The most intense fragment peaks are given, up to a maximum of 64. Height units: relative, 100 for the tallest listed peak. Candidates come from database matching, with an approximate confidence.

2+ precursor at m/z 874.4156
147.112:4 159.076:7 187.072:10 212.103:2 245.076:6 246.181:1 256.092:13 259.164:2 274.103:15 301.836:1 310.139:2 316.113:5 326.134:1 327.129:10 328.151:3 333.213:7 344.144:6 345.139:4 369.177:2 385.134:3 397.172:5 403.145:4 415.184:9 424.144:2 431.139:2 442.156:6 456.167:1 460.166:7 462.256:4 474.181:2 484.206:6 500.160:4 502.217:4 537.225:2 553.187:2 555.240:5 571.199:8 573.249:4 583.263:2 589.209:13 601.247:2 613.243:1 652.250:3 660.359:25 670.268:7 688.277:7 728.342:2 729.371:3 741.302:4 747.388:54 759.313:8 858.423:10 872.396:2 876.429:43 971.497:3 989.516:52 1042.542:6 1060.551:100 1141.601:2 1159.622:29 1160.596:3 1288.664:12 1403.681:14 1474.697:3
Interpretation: DASADEVALESPTESVK
Conf.: very high
PTMs: none; Error: +0.4 ppm; Intensity explained: 89%; Bonds covered: 14 of 16; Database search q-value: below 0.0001; Organism: Sordaria macrospora; Order not shown by the fragments: D1-A2, P12-T13
Matched peaks:
m/z 147.112: y1
m/z 159.076: a2
m/z 187.072: b2
m/z 245.076: internal DE
m/z 246.181: y2
m/z 256.092: b3-H2O
m/z 274.103: b3
m/z 310.139: internal PTE-H2O
m/z 316.113: internal ADE
m/z 326.134: internal DEV-H2O
m/z 327.129: b4-H2O
m/z 328.151: internal PTE
m/z 333.213: y3
m/z 344.144: internal DEV
m/z 345.139: b4
m/z 403.145: internal SADE
m/z 415.184: internal ADEV
m/z 442.156: b5-H2O
m/z 460.166: b5
m/z 462.256: y4
m/z 571.199: b6-H2O
m/z 589.209: b6
m/z 660.359: y6
m/z 670.268: b7-H2O
m/z 688.277: b7
m/z 729.371: y7-H2O
m/z 741.302: b8-H2O
m/z 747.388: y7
m/z 759.313: b8
m/z 858.423: y8-H2O
m/z 872.396: b9
m/z 876.429: y8
m/z 971.497: y9-H2O
m/z 989.516: y9
m/z 1042.542: y10-H2O
m/z 1060.551: y10
m/z 1141.601: y11-H2O
m/z 1159.622: y11
m/z 1288.664: y12
m/z 1403.681: y13

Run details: Sample from Sordaria macrospora. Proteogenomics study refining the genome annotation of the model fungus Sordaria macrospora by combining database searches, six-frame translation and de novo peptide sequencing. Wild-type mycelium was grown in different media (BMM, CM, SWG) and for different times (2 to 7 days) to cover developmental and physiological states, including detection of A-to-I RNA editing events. Recorded for this sample: strain: R19027 (wild type); genotype: wild type; genome: PRJNA391581; material: mycelium; time: 7 days; medium: BMM liquid medium; method: trypsin digestion, pH 8. The protein sample was treated with trypsin for digestion.